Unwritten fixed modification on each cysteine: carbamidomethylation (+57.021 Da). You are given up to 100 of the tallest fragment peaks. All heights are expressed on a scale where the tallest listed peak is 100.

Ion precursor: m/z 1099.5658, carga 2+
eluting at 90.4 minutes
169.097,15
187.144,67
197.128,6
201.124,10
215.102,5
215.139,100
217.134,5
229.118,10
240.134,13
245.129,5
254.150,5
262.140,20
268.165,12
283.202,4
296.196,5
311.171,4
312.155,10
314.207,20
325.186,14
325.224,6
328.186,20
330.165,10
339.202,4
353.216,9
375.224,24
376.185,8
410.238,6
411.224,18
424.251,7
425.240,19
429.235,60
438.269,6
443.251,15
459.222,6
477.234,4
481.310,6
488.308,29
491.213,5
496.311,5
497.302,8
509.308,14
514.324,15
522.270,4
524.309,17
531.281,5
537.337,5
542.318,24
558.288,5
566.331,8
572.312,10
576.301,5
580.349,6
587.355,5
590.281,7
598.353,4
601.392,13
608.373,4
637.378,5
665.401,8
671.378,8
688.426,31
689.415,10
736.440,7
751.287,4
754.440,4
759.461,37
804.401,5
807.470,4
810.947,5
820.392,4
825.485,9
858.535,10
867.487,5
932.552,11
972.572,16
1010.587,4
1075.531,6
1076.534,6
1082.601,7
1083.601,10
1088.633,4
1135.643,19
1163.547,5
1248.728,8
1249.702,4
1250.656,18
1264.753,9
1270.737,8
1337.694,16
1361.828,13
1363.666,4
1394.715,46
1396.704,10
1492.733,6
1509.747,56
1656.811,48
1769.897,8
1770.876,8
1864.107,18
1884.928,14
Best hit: TLVDLFDGSDYNVASLLLDK
Confidence in the match: 0.99
Modifications: none
Calculated monoisotopic mass: 2197.1154 Da
Error: +0.7 ppm
Intensity explained: 62%
Bonds covered: 17 of 19
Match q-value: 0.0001
From protein: Tudor domain-containing protein (PSYICH_LOCUS5422, A0A9P0CR83)
Organism: Psylliodes chrysocephalus
Stretches of unproven order: T1-L2, D19-K20
Peaks accounted for: y2 at 262.140 | y3 at 375.224 | y4 at 488.308 | y5 at 601.392 | y6 at 688.426 | y7 at 759.461 | y8 at 858.535 | y9 at 972.572 | y10 at 1135.643 | y11 at 1250.656 | y12 at 1337.694 | y13 at 1394.715 | y14 at 1509.747 | y15 at 1656.811 | y16 at 1769.897 | y17 at 1884.928 | b2 at 215.139 | b3 at 314.207 | b4 at 429.235 | b5 at 542.318 | y15-NH3(2+) at 820.392 | b2-H2O at 197.128 | b3-H2O at 296.196 | b4-H2O at 411.224 | b5-H2O at 524.309 | b6-H2O at 671.378 | a2 at 187.144 | a5 at 514.324 | int SL at 201.124 | int VD at 215.102 | int DL at 229.118 | int LVD at 328.186 | int DLF at 376.185 | int DLFD at 491.213

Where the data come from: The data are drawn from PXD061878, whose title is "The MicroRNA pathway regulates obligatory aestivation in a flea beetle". Organism(s): Psylliodes chrysocephalus. Conditions of this sample: material: whole body, adult females (pool of 4). The peptides come from proteins digested with trypsin. Instrument used: Q Exactive. Fragmentation used: HCD.